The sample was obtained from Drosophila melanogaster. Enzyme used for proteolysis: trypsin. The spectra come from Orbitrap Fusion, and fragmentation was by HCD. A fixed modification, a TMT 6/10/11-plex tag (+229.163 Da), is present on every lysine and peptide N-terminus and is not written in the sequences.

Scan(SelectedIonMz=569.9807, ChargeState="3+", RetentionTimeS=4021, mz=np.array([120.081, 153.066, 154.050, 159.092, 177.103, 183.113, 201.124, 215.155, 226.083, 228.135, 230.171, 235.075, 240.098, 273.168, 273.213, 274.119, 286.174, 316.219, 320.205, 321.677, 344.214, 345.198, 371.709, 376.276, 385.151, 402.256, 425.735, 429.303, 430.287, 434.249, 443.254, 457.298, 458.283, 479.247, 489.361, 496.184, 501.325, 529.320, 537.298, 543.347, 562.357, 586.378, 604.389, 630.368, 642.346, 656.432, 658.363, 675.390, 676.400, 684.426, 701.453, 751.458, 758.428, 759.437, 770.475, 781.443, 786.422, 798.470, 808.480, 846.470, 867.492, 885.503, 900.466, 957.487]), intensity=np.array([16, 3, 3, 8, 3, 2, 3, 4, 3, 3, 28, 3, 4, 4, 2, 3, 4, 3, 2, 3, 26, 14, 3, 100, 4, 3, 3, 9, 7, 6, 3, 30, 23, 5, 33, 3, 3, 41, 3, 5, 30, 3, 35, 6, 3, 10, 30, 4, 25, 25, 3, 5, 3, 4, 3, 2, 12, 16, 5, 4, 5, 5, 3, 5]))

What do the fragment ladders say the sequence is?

With a charge of 3+, the precursor at m/z 569.9807 amounts to 1706.920 Da as a neutral molecule.

y series, C-terminal residue first, counted from water plus a proton (19.018):
y1 376.276: +357.258 = K(+229.16)
y2 489.361: +113.085 = L/I
y3 604.389: +115.028 = D
y4 751.458: +147.069 = F
y5 808.480: +57.022 = G
Taking the last y ion from MH+ leaves 899.45 = an unread stretch

Reading the b ions from the N-terminus, with a proton (1.007) as the start:
b1 345.198: +344.191 = D with the terminal +229.16
b2 458.283: +113.085 = L/I
b3 529.320: +71.037 = A
b4 658.363: +129.043 = E
b5 786.422: +128.059 = Q
b6 900.466: +114.044 = N
b7 957.487: +57.021 = G

The matching peptide is DIAEQNGFDIK; 1706.924 Da is its calculated mass. The steps do not tell L from I, so the letters chosen there are not shown by the ladders.

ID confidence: 99%
Fragment annotation:
376.276  y1
529.320  b3
604.389  y3
489.361  y2
658.363  b4
230.171  cleaved tag
458.283  b2
120.081  imm F
345.198  b1
786.422  b5
430.287  a2
630.368  a4
751.458  y4
808.480  y5
957.487  b7
501.325  a3
758.428  a5
900.466  b6
586.378  y3-H2O
Another precursor seems to contribute: NINLNSM(ox)NWK (3+), giving b2 457.298, y2 562.357, y3 676.400, b4 684.426, b5 798.470, b6 885.503